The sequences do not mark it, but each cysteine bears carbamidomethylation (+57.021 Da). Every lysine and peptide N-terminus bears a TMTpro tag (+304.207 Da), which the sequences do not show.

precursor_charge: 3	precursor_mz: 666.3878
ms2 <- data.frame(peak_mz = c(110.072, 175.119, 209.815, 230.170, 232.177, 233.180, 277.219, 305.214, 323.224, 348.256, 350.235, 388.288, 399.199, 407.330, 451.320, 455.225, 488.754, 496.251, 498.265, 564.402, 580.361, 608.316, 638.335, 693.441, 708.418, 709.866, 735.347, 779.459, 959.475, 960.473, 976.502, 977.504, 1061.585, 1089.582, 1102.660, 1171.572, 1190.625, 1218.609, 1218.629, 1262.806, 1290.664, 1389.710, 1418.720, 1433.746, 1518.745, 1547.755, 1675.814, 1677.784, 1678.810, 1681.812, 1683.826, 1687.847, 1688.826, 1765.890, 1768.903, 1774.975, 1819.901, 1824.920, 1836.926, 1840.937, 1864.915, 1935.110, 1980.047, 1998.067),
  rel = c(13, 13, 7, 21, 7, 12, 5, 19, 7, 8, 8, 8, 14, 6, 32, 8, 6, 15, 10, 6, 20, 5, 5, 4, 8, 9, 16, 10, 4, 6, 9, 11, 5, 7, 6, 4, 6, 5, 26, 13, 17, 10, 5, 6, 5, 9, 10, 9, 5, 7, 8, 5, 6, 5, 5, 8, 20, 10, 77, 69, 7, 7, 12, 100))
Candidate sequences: {"EGEDHKEIK": "90%"}
Chemical formula: C69[13C]21H148N16[15N]6O27 | Precursor mass error: +0.2 ppm | Intensity explained: 13% | Bonds covered: 4 of 8 | Species: Python bivittatus | Order not shown by the fragments: E1-D4, H5-K6
Fragment assignments:
* 110.07 = H immonium
* 305.21 = intact tag
* 451.32 = y1
* 564.40 = y2
* 693.44 = y3
* 735.35 = b4
* 1262.81 = y5
* 1433.75 = b7

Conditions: The origin of the sample is Python bivittatus. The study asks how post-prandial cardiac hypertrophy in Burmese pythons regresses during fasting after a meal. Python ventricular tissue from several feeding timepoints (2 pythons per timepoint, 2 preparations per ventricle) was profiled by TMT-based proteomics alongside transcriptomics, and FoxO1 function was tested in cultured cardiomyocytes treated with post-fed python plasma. Experimental condition: material: heart ventricle tissue; mixed: pooled feeding timepoints (TMT multiplex). Cleavage enzyme: trypsin. Instrument = Q Exactive HF-X. Fragment peaks have been charge-reduced to 1+ wherever their charge could be determined.